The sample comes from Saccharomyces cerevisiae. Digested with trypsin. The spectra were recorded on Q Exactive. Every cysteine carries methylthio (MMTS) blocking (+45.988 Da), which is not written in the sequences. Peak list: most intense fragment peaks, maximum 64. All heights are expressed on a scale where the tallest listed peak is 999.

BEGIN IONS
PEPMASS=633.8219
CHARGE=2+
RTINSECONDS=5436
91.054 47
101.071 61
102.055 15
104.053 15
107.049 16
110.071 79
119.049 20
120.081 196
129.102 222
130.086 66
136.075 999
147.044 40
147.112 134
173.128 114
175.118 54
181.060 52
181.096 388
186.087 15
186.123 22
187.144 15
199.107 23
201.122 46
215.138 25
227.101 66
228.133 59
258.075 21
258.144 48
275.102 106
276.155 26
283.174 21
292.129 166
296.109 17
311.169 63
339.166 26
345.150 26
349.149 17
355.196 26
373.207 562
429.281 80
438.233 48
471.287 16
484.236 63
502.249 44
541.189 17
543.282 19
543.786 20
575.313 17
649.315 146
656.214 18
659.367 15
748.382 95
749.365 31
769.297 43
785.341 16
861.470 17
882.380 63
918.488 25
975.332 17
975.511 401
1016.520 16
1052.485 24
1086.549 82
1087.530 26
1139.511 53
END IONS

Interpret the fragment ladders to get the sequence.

Since the precursor at m/z 633.8219 has charge 2+, its neutral mass is 1265.629 Da.

Starting from water plus a proton (19.018), the y series reads from the C-terminus:
y1 147.112: +128.094 = K
y2 276.155: +129.043 = E
y3 373.207: +97.052 = P
y4 502.249: +129.042 = E
y5 649.315: +147.066 = F
y6 748.382: +99.067 = V
y7 861.470: +113.088 = L/I
y8 918.488: +57.018 = G
y9 975.511: +57.023 = G
Final y -> MH+: 291.13 = maybe Q + Y; order not shown

b ions: N-terminus first, starting mass one proton (1.007):
b2 292.129: +291.122 = maybe Q + Y; order not shown
b3 349.149: +57.020 = G

So far the sequence reads {291.122}GGLVFEPEK, with masses in place of the unread parts. L is written for L/I.

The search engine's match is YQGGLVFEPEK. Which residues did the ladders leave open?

- YQ: calculated 291.122, observed 291.122
The whole peptide comes to 1265.629 Da, against 1265.629 measured.

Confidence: 0.99
Ions assigned: 101.071 (immonium Q) | 102.055 (immonium E) | 120.081 (immonium F) | 129.102 (y1-H2O) | 130.086 (y1-NH3) | 136.075 (immonium Y) | 147.112 (y1) | 186.087 (int(QG)) | 199.107 (int(EP-CO)) | 227.101 (int(EP)) | 228.133 (int(GGL)) | 258.144 (y2-H2O) | 275.102 (b2-NH3) | 276.155 (y2) | 292.129 (b2) | 349.149 (b3) | 355.196 (y3-H2O) | 373.207 (y3) | 484.236 (y4-H2O) | 502.249 (y4) | 543.282 (y10-H2O(2+)) | 543.786 (y10-H2O(2+) isotope) | 649.315 (y5) | 748.382 (y6) | 861.470 (y7) | 918.488 (y8) | 975.511 (y9) | 1086.549 (y10-NH3)